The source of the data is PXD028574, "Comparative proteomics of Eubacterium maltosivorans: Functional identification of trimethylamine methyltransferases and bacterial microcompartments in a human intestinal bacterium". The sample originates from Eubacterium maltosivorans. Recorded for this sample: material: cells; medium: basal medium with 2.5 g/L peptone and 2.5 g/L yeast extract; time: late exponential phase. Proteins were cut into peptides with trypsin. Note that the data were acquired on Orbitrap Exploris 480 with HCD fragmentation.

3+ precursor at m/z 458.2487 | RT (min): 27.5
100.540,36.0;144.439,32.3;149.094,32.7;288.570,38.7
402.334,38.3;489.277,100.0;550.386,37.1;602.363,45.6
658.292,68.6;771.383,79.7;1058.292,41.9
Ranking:
* WRGEEILNLSR, good
Chemical formula: C60H97N19O18 | Monoisotopic mass: 1371.7259 Da | From protein: Phosphoribosylformylglycinamidine synthase (CPZ25_008265, A0A4P9C7C1) | Residues whose order the peaks leave open: W1-E5, N8-R11
What each peak is: y4 = 489.277, y5 = 602.363, b5 = 658.292, b6 = 771.383